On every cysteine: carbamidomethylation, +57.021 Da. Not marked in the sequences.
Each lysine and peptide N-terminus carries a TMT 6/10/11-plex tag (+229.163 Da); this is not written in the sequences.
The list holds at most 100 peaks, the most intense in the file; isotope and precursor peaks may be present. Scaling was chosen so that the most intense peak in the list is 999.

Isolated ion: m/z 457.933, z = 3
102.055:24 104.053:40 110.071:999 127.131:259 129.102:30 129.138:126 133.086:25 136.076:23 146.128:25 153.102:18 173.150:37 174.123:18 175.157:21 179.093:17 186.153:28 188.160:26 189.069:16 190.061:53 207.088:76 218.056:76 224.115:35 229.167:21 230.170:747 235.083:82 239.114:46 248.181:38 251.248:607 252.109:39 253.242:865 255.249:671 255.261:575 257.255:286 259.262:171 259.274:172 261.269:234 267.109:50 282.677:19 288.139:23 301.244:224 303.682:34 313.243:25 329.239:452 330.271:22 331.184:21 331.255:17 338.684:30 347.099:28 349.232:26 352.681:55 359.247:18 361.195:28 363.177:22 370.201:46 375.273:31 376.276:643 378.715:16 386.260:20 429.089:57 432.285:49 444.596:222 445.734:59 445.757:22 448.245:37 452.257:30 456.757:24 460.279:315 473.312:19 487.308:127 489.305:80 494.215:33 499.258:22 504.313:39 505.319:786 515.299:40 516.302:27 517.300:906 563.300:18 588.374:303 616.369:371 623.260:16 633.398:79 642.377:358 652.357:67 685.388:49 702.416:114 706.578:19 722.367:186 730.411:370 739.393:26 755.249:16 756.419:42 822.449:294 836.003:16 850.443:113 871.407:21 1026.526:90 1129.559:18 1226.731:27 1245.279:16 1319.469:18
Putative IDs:
* VMGVNHEK: 99%
Formula: C54[13C]8H104N14[15N]2O16S; Matched intensity: 57%; Backbone bonds with an ion: 7 of 7; Protein: Glyceraldehyde-3-phosphate dehydrogenase (A0A3Q2G876); Protein positions: 130-137; Termini: one end was not made by the enzyme
Assignments: 376.276 [y1 +K] | 505.319 [y2 +E] | 642.377 [y3 +H] | 756.419 [y4 +N] | 378.715 [y4²⁺] | 329.239 [b1 +V] | 460.279 [b2 +M] | 517.300 [b3 +G] | 616.369 [b4 +V] | 730.411 [b5 +N] | 359.247 [y1-NH3] | 487.308 [y2-H2O] | 739.393 [y4-NH3] | 370.201 [y4-NH3²⁺] | 448.245 [y6-NH3²⁺] | 1026.526 [y7-NH3] | 850.443 [b6-NH3] | 301.244 [a1] | 432.285 [a2] | 489.305 [a3] | 588.374 [a4] | 702.416 [a5] | 452.257 [prec-NH3³⁺] | 189.069 [int(MG)] | 224.115 [int(NH-CO)] | 239.114 [int(HE-CO)] | 252.109 [int(NH)] | 267.109 [int(HE)] | 288.139 [int(MGV)] | 102.055 [imm E] | 104.053 [imm M] | 110.071 [imm H] | 230.170 [intact tag] | 127.131 [reporter ion] | 129.138 [reporter ion]

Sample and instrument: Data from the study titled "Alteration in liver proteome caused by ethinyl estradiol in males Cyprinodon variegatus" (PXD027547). The sample analysed here came from Cyprinodon variegatus. The sample: run type: fraction series; material: liver; sex: male; TMT mix: 5 ethinyl estradiol 100 ng/L pools and 5 solvent control (DMSO) pools; time: 7 days exposure. Protein digestion was performed with trypsin. Measurements were performed with LTQ Orbitrap Elite as the instrument.